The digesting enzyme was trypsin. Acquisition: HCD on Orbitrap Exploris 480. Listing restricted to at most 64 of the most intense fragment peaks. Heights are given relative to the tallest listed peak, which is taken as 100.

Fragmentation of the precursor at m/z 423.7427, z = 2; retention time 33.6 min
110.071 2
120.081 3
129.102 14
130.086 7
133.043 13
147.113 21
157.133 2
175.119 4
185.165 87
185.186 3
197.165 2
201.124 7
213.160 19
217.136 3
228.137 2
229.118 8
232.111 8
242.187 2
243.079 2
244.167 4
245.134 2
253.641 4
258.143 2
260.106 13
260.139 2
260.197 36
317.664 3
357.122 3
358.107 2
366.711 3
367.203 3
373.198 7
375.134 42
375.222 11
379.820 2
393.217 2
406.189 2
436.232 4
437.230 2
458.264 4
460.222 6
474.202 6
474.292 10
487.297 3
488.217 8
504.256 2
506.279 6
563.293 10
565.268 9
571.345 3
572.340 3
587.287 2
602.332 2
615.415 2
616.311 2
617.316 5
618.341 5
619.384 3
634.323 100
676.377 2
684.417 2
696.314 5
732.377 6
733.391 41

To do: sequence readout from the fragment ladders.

The precursor ion at m/z 423.7427 carries charge 2+, so its neutral mass is 845.471 Da.

y ions: C-terminus first, starting mass water plus a proton (19.018):
y1 147.113: +128.095 = K
y2 260.197: +113.084 = L/I
y3 375.222: +115.025 = D
y4 474.292: +99.070 = V
y5 634.323: +160.031 = C(+57.02)
y6 733.391: +99.068 = V
How far from the last y ion to MH+? 113.09 = L/I

b series | from N-terminus | start H+ (1.007):
b2 213.160: +212.153 = a mass that would fit L/I + V
b(n) 587.287: +374.127 = a gap, not read here
Whole peptide (MH+, less water) minus the last b ion: 241.18 = a mass that would fit K + L/I

Calculated mass 845.468 Da; matched peptide LVC(+57.02)VDIK. The masses do not tell L from I, so that choice is not read from the ladders.

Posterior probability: 99%
Matched peaks: y1-H2O+ at 129.102; y1-NH3+ at 130.086; imm(C(cam)) at 133.043; y1+ at 147.113; a2+ at 185.165; internal DI-CO at 201.124; b2+ at 213.160; internal DI at 229.118; internal VC(+57.02)-CO at 232.111; y2-H2O+ at 242.187; internal VC(+57.02) at 260.106; y2+ at 260.197; y5++ at 317.664; y6++ at 367.203; internal C(+57.02)VD at 375.134; y3+ at 375.222; internal VC(+57.02)VD at 474.202; y4+ at 474.292; internal C(+57.02)VDI at 488.217; b5+ at 587.287; y5-H2O+ at 616.311; y5+ at 634.323; y6+ at 733.391
Apparently also in the isolation window: KTEVLMENFR/3 at m/z 422.89, with y1+ at 175.119; y3+ at 436.232; b4+ at 458.264; b5+ at 571.345; y5+ at 696.314